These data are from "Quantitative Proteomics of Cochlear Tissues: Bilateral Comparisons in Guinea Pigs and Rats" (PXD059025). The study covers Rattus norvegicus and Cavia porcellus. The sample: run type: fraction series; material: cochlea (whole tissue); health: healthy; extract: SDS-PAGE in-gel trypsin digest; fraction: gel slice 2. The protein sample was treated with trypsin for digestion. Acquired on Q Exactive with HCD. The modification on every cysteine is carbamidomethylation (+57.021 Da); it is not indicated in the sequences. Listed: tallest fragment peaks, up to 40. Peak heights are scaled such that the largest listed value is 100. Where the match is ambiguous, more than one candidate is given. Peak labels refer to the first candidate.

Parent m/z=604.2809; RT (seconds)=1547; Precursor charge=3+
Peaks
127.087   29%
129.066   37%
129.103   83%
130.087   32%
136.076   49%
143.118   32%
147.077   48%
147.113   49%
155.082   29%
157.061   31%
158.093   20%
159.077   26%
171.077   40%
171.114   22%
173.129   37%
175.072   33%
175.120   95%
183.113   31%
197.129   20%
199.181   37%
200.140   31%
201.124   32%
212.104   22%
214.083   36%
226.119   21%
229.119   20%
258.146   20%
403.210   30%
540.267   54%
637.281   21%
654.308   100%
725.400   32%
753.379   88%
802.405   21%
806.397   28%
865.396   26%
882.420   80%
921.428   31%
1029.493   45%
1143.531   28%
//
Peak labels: 175.12 y(1), 403.21 y(3), 540.27 y(4), 654.31 y(5), 753.38 y(6), 882.42 y(7), 1029.49 y(8), 1143.53 y(9), 175.07 b(2), 158.09 y(1)-NH3, 637.28 y(5)-NH3, 865.40 y(7)-NH3, 157.06 b(2)-H2O, 214.08 b(3)-H2O, 147.08 a(2), 159.08 int GT, 201.12 int EV-CO, 229.12 int EV
ID: SSGTFSTNFEVNHNNR (confidence 0.99)
Mods: none; Molecular formula: C75H111N25O28; Monoisotopic mass: 1809.8030 Da; Precursor mass error: +9.8 ppm; Explained intensity: 53%; Neutral mass: 1809.821 Da; Order not fixed by the main ion series: G3-T7